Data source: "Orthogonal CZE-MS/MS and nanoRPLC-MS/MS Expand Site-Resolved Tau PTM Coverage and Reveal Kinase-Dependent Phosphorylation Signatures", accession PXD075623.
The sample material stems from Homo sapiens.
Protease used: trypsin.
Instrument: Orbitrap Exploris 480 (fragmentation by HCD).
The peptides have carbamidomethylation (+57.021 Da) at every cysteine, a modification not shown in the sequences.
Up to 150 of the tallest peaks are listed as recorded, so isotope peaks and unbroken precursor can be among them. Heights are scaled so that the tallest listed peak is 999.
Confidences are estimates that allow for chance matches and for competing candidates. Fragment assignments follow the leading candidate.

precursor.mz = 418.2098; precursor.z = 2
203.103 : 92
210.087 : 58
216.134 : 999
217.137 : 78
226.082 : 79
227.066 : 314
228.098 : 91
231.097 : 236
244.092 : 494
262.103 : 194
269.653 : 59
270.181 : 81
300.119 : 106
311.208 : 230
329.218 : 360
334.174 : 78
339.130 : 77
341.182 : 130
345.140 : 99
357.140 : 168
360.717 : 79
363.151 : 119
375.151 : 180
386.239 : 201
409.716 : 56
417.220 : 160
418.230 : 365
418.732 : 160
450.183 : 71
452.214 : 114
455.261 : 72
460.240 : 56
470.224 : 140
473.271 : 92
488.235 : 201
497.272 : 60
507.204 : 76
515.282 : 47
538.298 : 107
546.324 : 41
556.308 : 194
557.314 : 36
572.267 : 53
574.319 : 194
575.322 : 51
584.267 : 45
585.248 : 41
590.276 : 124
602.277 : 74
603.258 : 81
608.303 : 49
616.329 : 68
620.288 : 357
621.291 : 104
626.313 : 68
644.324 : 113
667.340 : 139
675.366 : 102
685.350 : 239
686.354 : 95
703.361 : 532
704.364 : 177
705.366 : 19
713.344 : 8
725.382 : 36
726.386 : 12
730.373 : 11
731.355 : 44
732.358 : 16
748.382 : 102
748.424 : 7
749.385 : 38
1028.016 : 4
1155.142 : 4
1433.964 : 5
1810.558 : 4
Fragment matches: y2 262.10, y3 363.15, y4 450.18, y5 507.20, y6 620.29, y7 748.38, b2 216.13, b3 329.22, b4 386.24, b5 473.27, b6 574.32, b7 703.36, y2-H2O 244.09, y3-H2O 345.14, y6-H2O 602.28, y6-NH3 603.26, y7-H2O 730.37, y7-NH3 731.36, b3-H2O 311.21, b5-H2O 455.26, b6-H2O 556.31, b7-H2O 685.35, a6 546.32, a7 675.37, internal-TE-CO 203.10, internal-TE 231.10, internal-GSTE 375.15, b2 iso1 217.14, b6-H2O iso1 557.31, b6 iso1 575.32, y6 iso1 621.29, b7-H2O iso1 686.35, b7 iso1 704.36, b7 iso2 705.37, y7-NH3 iso1 732.36, y7 iso1 749.39
Interpretation: SKIGSTEN, secure
PTMs: none; Theoretical neutral mass: 834.4083 Da; Precursor mass error: -3.9 ppm; Bonds covered: 7 of 7; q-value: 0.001; From protein: Microtubule-associated protein tau (MAPT, P10636); Residues: 575-582; Measured neutral mass: 834.405 Da; Specificity: one end was not made by the enzyme; Residues whose order the peaks leave open: none